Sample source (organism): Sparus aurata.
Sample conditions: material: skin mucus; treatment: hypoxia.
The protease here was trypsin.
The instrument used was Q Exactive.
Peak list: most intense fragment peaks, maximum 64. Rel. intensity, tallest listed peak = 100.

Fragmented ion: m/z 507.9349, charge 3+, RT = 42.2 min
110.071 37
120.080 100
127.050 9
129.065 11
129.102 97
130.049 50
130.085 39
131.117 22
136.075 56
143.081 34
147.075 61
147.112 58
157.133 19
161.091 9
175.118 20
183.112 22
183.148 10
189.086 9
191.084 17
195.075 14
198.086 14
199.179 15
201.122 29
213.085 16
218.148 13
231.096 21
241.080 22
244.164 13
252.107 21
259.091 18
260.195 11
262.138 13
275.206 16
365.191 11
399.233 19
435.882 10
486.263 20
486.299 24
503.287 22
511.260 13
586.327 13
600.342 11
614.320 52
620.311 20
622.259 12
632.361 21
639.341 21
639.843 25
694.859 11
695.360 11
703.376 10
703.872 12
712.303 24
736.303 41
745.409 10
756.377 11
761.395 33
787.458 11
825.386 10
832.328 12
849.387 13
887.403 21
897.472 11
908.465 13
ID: RLESQFEEEVKK (almost certain, 99%)
Modifications: none | Elemental formula: C66H108N18O23 | Mass error: -0.4 ppm | Bond coverage: 7 of 11 | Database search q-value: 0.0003 | Protein match: Plectin b (LOC115567390, A0A671WSJ2) | Protein positions: 2560-2571 | Organism: Sparus aurata | Observed mass: 1520.783 Da
Fragment matches: 120.080 is immonium F, 129.102 is y1-H2O+, 147.112 is y1+, 614.320 is b5+, 130.085 is y1-NH3+, 761.395 is b6+, 632.361 is y5+, 486.263 is b4+, 399.233 is b3+, 275.206 is y2+, 586.327 is a5+, 908.465 is y7+